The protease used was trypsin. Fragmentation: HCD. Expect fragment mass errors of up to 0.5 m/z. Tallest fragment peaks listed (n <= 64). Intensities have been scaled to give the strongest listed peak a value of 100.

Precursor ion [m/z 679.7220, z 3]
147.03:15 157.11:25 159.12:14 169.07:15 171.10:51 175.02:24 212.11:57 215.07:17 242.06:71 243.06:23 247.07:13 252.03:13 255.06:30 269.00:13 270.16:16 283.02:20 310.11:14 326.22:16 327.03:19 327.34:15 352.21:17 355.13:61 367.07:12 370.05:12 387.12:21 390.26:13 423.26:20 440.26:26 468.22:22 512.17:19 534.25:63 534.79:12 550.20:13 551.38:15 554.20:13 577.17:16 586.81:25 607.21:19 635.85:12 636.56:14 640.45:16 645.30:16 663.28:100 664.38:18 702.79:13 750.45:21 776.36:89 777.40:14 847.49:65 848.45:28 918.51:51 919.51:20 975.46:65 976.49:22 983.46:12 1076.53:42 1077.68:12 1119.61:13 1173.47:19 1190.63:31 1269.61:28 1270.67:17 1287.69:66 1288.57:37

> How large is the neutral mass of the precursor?
2036.144 Da, where the mass equals 3 times (m/z − 1.00728).

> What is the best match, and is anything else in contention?
GLALLGGPAPNTGAALEFVLR
Probability: 0.99

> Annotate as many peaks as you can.
171.10 b2 | 175.02 y1 | 242.06 b3 | 270.16 y2-H2O | 355.13 b4 | 387.12 y3 | 440.26 a5 | 468.22 b5 | 534.25 y4 | 551.38 b13-H2O++ | 586.81 b14-H2O++ or y11-H2O++ | 645.30 y5-H2O | 663.28 y5 | 664.38 y5 13C | 750.45 b9 | 776.36 y6 | 777.40 y6 13C | 847.49 y7 or b10 | 918.51 y8 | 919.51 y8 13C | 975.46 y9 | 976.49 y9 13C | 1076.53 y10 | 1077.68 y10 13C | 1119.61 b13 | 1190.63 y11 or b14 | 1269.61 y12-H2O | 1270.67 y12-H2O 13C | 1287.69 y12 | 1288.57 y12 13C

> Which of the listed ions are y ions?
y1, y3, y4, y5, y6, y8, y9, y10 and y12.

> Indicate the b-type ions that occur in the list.
b2, b3, b4, b5, b9 and b13.

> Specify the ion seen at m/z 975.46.
At m/z 975.46: y9, corresponding to the last 9 residues (GAALEFVLR), charge 1+.